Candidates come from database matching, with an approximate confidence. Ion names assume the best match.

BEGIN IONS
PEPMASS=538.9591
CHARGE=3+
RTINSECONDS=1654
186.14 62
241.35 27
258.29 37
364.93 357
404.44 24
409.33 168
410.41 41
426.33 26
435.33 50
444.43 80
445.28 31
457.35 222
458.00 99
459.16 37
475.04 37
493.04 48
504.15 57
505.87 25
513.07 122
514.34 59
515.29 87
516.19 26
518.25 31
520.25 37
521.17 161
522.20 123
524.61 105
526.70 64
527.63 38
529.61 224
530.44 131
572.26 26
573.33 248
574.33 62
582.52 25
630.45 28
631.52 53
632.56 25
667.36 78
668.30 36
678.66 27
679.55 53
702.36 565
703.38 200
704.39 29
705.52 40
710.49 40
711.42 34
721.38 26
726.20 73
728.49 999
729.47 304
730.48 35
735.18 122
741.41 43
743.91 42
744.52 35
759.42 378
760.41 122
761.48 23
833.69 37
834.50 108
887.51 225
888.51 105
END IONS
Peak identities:
mz,ion
728.49,y_7
702.36,b_5
759.42,b_6
364.93,y_7++
729.47,y_7 isotope
573.33,b_4
887.51,b_7
457.35,y_9++
703.38,b_5 isotope
735.18,b_13++
760.41,b_6 isotope
513.07,y_10-H2O++
888.51,b_7 isotope
515.29,y_5-NH3
574.33,b_4 isotope
514.34,y_5-H2O
679.55,y_12++
631.52,y_6
741.41,b_6-H2O
710.49,y_7-H2O
258.29,b_2
516.19,y_5-NH3 isotope
426.33,b_3-H2O
632.56,y_6 isotope
Sequences that fit:
- TRWEEGKPVQGSLK (almost certain)
Mods: none | Chemical formula: C71H115N21O22 | Precursor mass error: +1.8 ppm | Matched intensity: 65% | Backbone bonds with an ion: 7 of 13 | Specificity: one end was not made by the enzyme | Order taken from the database: T1-R2, W3-E4, V9-L13

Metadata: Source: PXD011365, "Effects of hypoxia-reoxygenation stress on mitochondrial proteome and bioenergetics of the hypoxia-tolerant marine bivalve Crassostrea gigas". Sampled organism(s): Magallana gigas. The sample: material: gill mitochondria. Digested with trypsin. How were the ions fragmented? By CID. Fragment masses are of low resolution, good to about 0.5 m/z.